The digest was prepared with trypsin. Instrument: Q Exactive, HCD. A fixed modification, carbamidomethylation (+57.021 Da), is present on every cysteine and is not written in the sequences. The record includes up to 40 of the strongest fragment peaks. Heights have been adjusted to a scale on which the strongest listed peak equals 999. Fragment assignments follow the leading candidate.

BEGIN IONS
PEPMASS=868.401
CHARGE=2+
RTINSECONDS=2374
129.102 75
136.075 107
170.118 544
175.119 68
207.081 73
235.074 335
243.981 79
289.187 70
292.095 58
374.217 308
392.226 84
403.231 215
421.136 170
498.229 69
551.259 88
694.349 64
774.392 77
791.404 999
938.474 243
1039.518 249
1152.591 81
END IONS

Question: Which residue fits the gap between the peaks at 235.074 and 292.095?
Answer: A gap of 57.021 fits glycine (G), residue mass 57.021.

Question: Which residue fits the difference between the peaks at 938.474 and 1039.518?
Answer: The peaks are 101.044 apart, matching threonine (T) with residue mass 101.048.

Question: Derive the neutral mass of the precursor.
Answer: From (m/z − 1.00728) × 2 we get 1734.787 Da.

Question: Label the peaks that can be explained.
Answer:
129.102  y1-H2O
136.075  imm(Y)
207.081  a2
235.074  b2
292.095  b3
421.136  b4
498.229  internal PGGGTQ
694.349  y7
791.404  y8
938.474  y9
1039.518  y10
1152.591  y11

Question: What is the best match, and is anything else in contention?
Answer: M(ox)SGEYLTFPGGGTQFK (firm)

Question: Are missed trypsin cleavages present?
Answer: No.

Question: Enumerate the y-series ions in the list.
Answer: y7, y8, y9, y10 and y11.